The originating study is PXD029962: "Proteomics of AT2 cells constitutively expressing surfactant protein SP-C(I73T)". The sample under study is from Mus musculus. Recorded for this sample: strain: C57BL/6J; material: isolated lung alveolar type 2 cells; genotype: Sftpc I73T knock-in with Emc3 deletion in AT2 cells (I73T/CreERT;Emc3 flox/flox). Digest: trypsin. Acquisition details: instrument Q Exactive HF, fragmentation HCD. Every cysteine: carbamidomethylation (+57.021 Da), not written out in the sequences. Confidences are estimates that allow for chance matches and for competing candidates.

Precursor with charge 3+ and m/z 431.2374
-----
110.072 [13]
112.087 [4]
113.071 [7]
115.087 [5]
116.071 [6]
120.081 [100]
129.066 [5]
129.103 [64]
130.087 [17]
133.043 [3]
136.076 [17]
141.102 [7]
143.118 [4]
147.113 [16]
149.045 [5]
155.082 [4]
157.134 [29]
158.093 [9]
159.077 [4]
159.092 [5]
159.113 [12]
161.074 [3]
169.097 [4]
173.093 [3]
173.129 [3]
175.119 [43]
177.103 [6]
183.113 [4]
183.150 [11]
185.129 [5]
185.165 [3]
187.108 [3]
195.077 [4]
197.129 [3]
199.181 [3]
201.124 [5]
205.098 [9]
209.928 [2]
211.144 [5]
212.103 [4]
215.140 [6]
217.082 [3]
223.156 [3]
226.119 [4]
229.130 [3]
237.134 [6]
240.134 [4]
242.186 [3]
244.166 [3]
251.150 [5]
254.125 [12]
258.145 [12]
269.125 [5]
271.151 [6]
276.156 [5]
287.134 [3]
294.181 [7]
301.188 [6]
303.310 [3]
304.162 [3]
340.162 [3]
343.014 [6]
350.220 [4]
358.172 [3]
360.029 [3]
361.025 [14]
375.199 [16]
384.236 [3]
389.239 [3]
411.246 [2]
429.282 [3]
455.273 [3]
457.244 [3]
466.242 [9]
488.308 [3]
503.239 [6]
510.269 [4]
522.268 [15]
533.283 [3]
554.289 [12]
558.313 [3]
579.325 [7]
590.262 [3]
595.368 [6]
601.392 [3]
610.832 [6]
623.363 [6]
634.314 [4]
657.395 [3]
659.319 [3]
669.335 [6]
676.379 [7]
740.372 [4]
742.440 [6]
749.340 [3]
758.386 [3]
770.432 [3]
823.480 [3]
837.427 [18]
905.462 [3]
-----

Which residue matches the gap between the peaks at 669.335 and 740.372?
Gap of 71.037 observed, consistent with residue mass 71.037 for alanine (A).

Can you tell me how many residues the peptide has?
The peptide has 11 residues.

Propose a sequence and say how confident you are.
1. ALNRPAFFAER (99%)

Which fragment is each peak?
175.12 -> y(1)+, 304.16 -> y(2)+, 375.20 -> y(3)+, 522.27 -> y(4)+, 669.34 -> y(5)+, 740.37 -> y(6)+, 837.43 -> y(7)+, 554.29 -> y(9)++, 610.83 -> y(10)++, 185.13 -> b(2)+, 455.27 -> b(4)+, 623.36 -> b(6)+, 770.43 -> b(7)+, 158.09 -> y(1)-NH3+, 287.13 -> y(2)-NH3+, 358.17 -> y(3)-NH3+, 157.13 -> a(2)+, 595.37 -> a(6)+, 742.44 -> a(7)+, 384.24 -> int. LNR, 112.09 -> Imm-R-NH3, 120.08 -> Imm-F

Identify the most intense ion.
The identity of the m/z 120.081 peak is Imm-F: the immonium ion of phenylalanine.

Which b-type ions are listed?
b2, b4, b6 and b7.

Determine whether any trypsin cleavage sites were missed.
No site was missed.